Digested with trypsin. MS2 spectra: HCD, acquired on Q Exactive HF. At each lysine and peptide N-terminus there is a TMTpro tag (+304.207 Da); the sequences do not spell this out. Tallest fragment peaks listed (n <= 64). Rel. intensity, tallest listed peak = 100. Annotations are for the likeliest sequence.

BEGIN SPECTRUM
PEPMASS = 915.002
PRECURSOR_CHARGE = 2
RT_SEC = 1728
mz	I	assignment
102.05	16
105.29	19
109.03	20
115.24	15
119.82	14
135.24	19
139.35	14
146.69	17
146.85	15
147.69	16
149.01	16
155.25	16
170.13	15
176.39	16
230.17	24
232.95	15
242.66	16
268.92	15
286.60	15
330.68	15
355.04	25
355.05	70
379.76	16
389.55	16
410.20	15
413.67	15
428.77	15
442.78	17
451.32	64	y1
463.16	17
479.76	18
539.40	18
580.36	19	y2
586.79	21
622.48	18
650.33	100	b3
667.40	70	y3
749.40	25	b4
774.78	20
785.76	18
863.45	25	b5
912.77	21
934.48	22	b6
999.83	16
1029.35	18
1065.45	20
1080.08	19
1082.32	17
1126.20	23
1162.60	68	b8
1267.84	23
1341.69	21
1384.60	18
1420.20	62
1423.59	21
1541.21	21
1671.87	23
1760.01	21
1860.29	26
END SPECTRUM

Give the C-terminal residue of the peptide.
K, that is, lysine.

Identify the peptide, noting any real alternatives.
TEDVNALDSEK (confidence 0.99)

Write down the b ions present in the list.
b3, b4, b5, b6 and b8.

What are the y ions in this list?
y1, y2 and y3.